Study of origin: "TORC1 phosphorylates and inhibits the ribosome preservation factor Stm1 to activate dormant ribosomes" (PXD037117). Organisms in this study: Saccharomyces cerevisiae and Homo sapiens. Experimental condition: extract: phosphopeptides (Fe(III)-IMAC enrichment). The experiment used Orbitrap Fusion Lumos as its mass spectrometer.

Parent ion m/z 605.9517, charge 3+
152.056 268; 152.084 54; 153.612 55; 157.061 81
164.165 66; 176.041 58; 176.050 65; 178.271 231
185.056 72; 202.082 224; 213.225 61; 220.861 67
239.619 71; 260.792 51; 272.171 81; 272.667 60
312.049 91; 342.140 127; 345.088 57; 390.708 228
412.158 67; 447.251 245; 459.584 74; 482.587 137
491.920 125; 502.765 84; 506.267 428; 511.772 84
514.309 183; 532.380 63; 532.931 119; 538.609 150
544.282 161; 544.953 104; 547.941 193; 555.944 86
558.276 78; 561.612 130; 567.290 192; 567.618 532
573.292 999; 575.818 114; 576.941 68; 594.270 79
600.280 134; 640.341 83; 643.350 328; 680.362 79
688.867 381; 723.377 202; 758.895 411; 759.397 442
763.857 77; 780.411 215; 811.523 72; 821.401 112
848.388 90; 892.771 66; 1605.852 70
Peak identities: 272.171 y2 +PR; 514.309 y4 +NK; 643.350 y5 +E; 780.411 y6 +H; 390.708 y6²⁺; 447.251 y7²⁺ +L; 511.772 y8²⁺ +E; 575.818 y9²⁺ +K; 640.341 y10²⁺ +E; 688.867 y11²⁺ +P; 576.941 y14³⁺ +NAS(ph); 202.082 b2 +SN; 502.765 y8-H2O²⁺; 723.377 y12-H3PO4²⁺; 758.895 y13-H3PO4²⁺; 185.056 b2-NH3; 342.140 b4-H3PO4; 573.292 precursor-H3PO4³⁺; 600.280 precursor-NH3³⁺; 759.397 y13-H3PO4²⁺ isotope
Candidates:
#1 SNAS(ph)PEKELHENKPR (0.99)
Molecular formula: C72H119N24O29P
Precursor error: +1.1 ppm
Explained intensity: 50%
Cleavages seen: 11 of 14
Observed mass: 1814.833 Da